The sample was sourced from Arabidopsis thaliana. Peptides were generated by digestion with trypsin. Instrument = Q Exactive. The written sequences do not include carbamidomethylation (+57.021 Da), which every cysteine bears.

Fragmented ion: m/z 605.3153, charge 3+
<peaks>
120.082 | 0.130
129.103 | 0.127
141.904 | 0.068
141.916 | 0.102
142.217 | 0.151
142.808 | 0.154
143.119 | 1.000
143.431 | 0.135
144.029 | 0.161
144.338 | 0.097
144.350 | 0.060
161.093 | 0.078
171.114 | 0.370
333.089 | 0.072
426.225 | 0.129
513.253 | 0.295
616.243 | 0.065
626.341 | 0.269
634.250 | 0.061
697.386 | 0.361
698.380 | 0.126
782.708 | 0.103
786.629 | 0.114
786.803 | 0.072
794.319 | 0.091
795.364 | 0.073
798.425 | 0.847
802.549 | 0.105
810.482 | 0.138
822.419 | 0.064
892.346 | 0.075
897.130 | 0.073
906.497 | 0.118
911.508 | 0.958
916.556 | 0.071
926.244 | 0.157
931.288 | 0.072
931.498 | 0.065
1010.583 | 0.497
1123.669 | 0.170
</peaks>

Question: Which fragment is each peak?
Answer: 426.225 -> y3 +HNR, 513.253 -> y4 +S, 626.341 -> y5 +L, 697.386 -> y6 +A, 798.425 -> y7 +T, 911.508 -> y8 +I, 1010.583 -> y9 +V, 1123.669 -> y10 +L, 822.419 -> y15++, 171.114 -> b2 +AV, 143.119 -> a2, 333.089 -> GDC internal

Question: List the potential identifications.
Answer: AVTSGDCLVITALSHNR
How sure: 99%

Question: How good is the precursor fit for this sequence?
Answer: The calculated value is m/z 605.3124, and the resulting error is +4.9 ppm.